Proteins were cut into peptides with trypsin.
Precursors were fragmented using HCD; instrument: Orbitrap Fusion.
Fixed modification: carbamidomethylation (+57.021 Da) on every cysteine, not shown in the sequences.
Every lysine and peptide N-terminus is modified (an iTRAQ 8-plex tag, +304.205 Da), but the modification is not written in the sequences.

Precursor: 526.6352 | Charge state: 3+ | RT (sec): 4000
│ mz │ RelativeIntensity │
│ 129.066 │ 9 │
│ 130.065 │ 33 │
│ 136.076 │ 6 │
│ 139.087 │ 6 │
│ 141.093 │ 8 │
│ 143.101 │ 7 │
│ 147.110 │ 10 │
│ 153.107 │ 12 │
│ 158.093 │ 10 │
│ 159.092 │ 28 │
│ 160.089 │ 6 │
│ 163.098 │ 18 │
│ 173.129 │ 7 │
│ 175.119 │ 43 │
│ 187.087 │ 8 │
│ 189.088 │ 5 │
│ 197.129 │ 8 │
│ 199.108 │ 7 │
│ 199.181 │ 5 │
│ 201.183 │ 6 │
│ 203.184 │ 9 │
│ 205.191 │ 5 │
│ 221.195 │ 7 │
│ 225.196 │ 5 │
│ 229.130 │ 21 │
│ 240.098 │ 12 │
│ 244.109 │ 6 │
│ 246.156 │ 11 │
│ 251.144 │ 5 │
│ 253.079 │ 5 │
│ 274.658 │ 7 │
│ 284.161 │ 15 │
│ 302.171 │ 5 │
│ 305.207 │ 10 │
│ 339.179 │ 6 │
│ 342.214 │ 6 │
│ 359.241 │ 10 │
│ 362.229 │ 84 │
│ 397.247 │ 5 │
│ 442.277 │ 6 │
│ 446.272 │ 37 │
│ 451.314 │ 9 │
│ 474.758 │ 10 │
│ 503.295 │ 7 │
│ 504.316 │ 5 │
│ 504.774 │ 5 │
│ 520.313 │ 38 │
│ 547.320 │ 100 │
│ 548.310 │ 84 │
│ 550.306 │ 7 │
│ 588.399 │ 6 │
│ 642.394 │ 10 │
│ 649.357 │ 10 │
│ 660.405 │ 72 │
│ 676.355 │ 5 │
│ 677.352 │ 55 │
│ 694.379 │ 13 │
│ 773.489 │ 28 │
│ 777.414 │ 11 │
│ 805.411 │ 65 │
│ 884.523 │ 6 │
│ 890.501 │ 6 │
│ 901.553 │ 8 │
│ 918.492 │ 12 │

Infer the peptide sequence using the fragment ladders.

From precursor m/z 526.6352 and charge 3+, the neutral mass comes to 1576.884 Da.

y ladder from the C-terminus, baseline water + proton = 19.018:
y1 175.119: +156.101 = R
y2 246.156: +71.037 = A
y3 359.241: +113.085 = L/I
y4 446.272: +87.031 = S
y5 547.320: +101.048 = T
y6 660.405: +113.085 = L/I
y7 773.489: +113.084 = L/I
y8 901.553: +128.064 = Q
Beyond the last y ion, up to the whole peptide (MH+): 676.34 = an open gap

Start at 1.007 (a proton) and follow the b series from the N-terminus:
b2 548.310: +547.303 = a gap that may be D + Q, or E + N, or G + W, after taking off the terminal +304.21 (this step gives no order)
b3 677.352: +129.042 = E
b4 805.411: +128.059 = Q
b5 918.492: +113.081 = L/I

These singly charged ions give only part of the sequence: (547.303 Da)EQLLTSLAR. Leu and Ile weigh the same, so both are written L.

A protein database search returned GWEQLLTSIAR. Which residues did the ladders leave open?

- [iTRAQ8plex]-GW: calculated 547.306, observed 547.303
Its calculated mass is 1576.888 Da, and the precursor gives 1576.884.

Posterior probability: 0.99
Matched peaks:
- y1, 175.12
- y2, 246.16
- y3, 359.24
- y4, 446.27
- y5, 547.32
- y6, 660.41
- y7, 773.49
- y8, 901.55
- b2, 548.31
- b3, 677.35
- b4, 805.41
- b5, 918.49
- y1-NH3, 158.09
- y2-NH3, 229.13
- y3-NH3, 342.21
- y6-H2O, 642.39
- y8-NH3, 884.52
- y8-H2O²⁺, 442.28
- a3, 649.36
- a5, 890.50
- TS internal, 189.09
- LTS-H2O internal, 284.16
- LTS internal, 302.17
- imm(W), 159.09